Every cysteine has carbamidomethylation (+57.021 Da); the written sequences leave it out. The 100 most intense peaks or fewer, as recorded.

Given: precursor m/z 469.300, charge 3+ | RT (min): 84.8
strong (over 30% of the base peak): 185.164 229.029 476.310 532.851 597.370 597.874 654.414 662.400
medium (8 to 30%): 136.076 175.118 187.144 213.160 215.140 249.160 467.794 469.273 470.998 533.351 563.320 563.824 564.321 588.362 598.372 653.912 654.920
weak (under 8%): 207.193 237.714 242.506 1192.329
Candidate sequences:
1. VIELPLRPLLSR (90%)
PTMs: none
Calculated mass: 1404.8817 Da
Intensity explained: 59%
Protein match: Serine/threonine-protein kinase ULK3 (ULK3, Q6PHR2)
Residues whose order the peaks leave open: P5-S11
Peak annotations: y1 = 175.118 | a2 = 185.164 | b2 = 213.160 | y8^2+ = 476.310 | y9^2+ = 532.851 | y9^2+ iso1 = 533.351 | y10-H2O^2+ = 588.362 | y10^2+ = 597.370 | y10^2+ iso1 = 597.874 | y10^2+ iso2 = 598.372 | y11^2+ = 653.912 | y11^2+ iso1 = 654.414 | y11^2+ iso2 = 654.920

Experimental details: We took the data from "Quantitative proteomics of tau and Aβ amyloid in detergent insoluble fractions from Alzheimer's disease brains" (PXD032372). The sample was taken from Homo sapiens. Sample details: material: frontal cortex; clinical group: Alzheimer's disease. Peptides were produced with trypsin as the protease. Fragmentation was carried out by HCD, with Orbitrap Eclipse as the instrument.